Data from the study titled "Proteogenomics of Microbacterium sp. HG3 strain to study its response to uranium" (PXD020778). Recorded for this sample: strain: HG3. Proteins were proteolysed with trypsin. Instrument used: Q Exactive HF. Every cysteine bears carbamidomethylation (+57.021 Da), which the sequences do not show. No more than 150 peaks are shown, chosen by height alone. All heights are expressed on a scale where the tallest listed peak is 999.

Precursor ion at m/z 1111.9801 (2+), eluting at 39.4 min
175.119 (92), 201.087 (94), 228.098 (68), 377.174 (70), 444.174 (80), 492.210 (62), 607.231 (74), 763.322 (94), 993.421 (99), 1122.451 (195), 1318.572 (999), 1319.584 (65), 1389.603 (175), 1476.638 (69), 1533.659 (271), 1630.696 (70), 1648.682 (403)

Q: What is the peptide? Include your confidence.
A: SSAESIDGSAPVETEGVDDSDR, probability 99%

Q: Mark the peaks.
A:
175.119: y1
377.174: y3
492.210: y4
607.231: y5
763.322: y7
993.421: y9
1122.451: y10
1318.572: y12
1389.603: y13
1476.638: y14
1533.659: y15
1648.682: y16
1630.696: y16-H2O
228.098: b3-H2O
444.174: b5-H2O
201.087: internal-AE
1319.584: y12 isotope